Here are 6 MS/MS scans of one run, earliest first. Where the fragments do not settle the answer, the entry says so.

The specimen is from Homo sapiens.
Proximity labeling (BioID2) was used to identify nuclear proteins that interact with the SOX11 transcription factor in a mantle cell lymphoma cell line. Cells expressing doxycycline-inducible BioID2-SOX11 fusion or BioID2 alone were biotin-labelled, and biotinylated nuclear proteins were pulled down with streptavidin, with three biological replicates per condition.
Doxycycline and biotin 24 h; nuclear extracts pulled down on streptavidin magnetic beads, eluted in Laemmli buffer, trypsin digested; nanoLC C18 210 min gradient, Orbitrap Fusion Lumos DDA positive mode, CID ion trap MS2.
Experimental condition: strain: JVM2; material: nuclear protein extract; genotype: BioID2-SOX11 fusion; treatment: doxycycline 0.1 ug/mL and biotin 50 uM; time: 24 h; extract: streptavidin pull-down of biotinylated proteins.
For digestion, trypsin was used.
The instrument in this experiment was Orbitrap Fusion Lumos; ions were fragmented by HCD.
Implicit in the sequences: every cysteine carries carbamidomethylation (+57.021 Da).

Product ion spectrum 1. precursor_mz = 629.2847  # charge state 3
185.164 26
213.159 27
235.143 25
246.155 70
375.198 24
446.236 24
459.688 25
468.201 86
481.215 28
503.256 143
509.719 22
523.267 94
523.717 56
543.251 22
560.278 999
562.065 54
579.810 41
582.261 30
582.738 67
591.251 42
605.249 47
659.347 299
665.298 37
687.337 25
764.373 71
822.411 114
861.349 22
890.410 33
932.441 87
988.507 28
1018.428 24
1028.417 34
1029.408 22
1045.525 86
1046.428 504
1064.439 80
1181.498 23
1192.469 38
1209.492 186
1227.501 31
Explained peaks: none made
Ranked matches: no confident match

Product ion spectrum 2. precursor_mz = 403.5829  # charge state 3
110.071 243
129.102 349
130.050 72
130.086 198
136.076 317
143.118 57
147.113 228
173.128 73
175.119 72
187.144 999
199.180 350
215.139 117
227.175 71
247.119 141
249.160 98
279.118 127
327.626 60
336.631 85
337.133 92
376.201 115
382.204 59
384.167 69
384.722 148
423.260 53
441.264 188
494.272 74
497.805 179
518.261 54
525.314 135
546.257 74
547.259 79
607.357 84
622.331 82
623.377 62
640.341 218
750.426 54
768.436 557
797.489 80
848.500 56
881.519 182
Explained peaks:
mz,ion
147.113,y1
525.314,y4
640.341,y5
768.436,y6
384.722,y6(2+)
881.519,y7
441.264,y7(2+)
497.805,y8(2+)
215.139,b2
129.102,y1-H2O
130.086,y1-NH3
622.331,y5-H2O
750.426,y6-H2O
187.144,a2
199.180,int. II-CO
227.175,int. II
494.272,int. IKDH
110.071,Imm-H
Ranked matches:
- TIIIKDHLQK	99%
Modified residues: none | Order taken from the database: T1-I2, H7-Q9

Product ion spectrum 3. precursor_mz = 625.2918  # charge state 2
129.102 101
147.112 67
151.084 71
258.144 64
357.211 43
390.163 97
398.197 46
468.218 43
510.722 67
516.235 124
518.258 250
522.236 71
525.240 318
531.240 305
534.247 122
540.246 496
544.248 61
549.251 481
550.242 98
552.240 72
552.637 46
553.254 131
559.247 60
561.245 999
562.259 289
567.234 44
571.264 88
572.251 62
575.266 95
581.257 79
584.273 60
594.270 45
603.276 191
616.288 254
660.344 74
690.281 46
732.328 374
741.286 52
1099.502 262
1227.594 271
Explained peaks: none made
Ranked matches: unassigned

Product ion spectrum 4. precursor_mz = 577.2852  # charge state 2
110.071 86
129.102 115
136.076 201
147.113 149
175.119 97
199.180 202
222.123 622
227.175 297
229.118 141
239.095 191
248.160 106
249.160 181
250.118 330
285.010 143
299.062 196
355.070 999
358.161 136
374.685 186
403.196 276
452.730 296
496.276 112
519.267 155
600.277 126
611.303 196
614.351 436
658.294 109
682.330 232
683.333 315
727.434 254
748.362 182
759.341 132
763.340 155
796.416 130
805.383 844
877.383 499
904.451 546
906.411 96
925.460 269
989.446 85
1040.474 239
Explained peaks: none made
Ranked matches: unidentified

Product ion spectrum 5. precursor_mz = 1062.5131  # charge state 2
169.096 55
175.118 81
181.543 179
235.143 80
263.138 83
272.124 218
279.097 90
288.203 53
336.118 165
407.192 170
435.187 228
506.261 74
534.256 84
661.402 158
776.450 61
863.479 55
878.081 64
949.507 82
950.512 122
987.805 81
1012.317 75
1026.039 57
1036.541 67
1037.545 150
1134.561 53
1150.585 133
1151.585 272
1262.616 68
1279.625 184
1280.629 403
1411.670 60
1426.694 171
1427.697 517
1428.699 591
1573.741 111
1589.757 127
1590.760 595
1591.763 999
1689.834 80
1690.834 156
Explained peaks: none made
Ranked matches: unidentified
Seems to contain ions of: VGDYVYFENSSSNPYLIR [z=2] - y1 175.118, b3 272.124, y2 288.203, b4 435.187, b5 534.256, y5 661.402, y8 949.507, y9 1036.541, y10 1150.585, y11 1279.625, y12 1426.694, y13 1589.757

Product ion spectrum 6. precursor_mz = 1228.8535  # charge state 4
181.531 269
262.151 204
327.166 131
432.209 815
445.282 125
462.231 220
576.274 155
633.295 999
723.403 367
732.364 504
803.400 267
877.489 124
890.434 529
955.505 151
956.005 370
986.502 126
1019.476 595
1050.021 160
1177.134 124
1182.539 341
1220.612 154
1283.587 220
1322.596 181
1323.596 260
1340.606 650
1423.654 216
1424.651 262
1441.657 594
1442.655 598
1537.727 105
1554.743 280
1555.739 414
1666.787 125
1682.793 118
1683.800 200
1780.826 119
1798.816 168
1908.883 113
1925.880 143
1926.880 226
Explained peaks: none made
Ranked matches: no reliable match